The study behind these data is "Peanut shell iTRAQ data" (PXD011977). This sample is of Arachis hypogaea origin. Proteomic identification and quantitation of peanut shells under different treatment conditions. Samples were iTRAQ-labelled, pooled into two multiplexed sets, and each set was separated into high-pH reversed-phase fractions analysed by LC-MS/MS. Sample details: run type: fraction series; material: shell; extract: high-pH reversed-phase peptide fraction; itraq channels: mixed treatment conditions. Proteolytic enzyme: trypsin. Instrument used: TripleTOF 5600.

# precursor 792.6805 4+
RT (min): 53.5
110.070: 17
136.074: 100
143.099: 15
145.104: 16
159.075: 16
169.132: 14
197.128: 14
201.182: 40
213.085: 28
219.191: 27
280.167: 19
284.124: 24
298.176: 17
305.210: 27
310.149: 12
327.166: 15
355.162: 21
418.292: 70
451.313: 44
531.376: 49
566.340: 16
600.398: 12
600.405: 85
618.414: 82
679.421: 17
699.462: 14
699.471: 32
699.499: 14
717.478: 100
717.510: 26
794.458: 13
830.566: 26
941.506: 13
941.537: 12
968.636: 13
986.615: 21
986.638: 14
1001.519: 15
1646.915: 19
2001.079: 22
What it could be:
- [iTRAQ8plex]-ILSVISSYPNAAPVTVTHAFDLDK[iTRAQ8plex] with an M+1 precursor (0.45)
- [iTRAQ8plex]-ILSVISSYPN[Deamidated]AAPVTVTHAFDLDK[iTRAQ8plex] (0.40)
Protein's organism: Arachis hypogaea
Neutral mass: 3166.693 Da (M+1 peak)
Peak annotations, assuming the first: y1+ at 451.313, y2+ at 566.340, y3+ at 679.421, y4+ at 794.458, y5+ at 941.537, y12+ at 1646.915, b1+ at 418.292, b2+ at 531.376, b3+ at 618.414, b4+ at 717.478, b5+ at 830.566, b3-H2O+ at 600.405, b4-H2O+ at 699.471, b7-H2O+ at 986.615, int. PV-CO at 169.132, int. PV at 197.128, int. PVT-H2O at 280.167, int. PVT at 298.176, int. THA at 310.149, Imm-H at 110.070, Imm-Y at 136.074, whole tag at 305.210